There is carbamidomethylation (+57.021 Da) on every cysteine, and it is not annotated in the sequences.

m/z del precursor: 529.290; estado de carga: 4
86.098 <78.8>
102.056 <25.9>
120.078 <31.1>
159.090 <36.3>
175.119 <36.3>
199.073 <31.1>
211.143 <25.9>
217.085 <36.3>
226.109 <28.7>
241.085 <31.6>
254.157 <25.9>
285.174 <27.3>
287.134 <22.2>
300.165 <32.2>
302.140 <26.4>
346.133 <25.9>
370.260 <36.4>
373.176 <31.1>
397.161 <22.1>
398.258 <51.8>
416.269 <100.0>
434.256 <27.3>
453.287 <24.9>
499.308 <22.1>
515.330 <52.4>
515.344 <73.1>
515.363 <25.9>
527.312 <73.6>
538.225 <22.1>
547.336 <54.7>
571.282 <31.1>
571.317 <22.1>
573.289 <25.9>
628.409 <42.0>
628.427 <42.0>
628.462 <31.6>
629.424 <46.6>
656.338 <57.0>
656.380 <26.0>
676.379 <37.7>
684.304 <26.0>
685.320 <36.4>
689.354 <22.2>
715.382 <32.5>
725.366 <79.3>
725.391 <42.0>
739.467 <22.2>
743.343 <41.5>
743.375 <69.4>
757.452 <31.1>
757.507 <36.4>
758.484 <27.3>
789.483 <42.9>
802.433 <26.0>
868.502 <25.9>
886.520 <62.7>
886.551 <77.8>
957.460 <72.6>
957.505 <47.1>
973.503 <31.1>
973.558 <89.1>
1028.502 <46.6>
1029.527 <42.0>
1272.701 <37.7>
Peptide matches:
- RQLEESVDALSEELVQLR (99%)
Elemental formula: C89H152N26O33
Calculated monoisotopic mass: 2113.1015 Da
Intensity explained: 33%
Bond coverage: 11 of 17
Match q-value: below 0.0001
Species: Homo sapiens
Observed mass: 2113.131 Da
Residues the ladder does not order: R1-L3, L10-E12, Q16-L17
Annotated peaks: y1 (175.119), y3 (416.269), y4 (515.330), y5 (628.409), y6 (757.452), y11 (1272.701), b3 (398.258), b5 (656.338), b6 (743.375), b8 (957.460), b9 (1028.502), y7-H2O (868.502), b6-H2O (725.366), a3 (370.260), immonium L/I (86.098), immonium E (102.056)

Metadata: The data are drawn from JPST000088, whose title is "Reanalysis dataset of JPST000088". The analysed material came from Homo sapiens. Raw data were re-searched with three search engines and a combined score under target-decoy FDR control. Runs are repeated analyses of the same fibroblast line, with no experimental groups. Digestion enzyme: trypsin. Analysis was carried out on TripleTOF 5600.